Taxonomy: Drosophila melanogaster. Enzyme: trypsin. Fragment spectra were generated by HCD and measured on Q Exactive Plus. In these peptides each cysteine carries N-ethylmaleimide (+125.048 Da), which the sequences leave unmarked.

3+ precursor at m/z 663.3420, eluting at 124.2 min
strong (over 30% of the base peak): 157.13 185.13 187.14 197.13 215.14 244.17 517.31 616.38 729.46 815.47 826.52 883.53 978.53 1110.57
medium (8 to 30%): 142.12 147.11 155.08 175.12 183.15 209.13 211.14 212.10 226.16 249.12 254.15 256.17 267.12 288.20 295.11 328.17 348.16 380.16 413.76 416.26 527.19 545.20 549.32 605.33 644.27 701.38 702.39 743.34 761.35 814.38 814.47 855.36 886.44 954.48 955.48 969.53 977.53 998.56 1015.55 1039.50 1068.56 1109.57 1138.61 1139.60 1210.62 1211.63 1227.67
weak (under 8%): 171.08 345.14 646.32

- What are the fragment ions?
  175.12	y1
288.20	y2
416.26	y3
517.31	y4
616.38	y5
729.46	y6
826.52	y7
413.76	y7^2
883.53	y8
998.56	y9
1227.67	y12
761.35	b7
1139.60	y11-17
605.33	y12-18^2
545.20	b5-18
644.27	b6-18
743.34	b7-18
814.38	b8-18
345.14	int AGTD
348.16	int TM(ox)V

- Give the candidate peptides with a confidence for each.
  1. EGQTM(ox)VVAGTDGPIVTQIR, probability 0.99

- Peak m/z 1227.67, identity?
  The signal at m/z 1227.67 corresponds to y12, namely the last 12 residues (AGTDGPIVTQIR), charge 1+.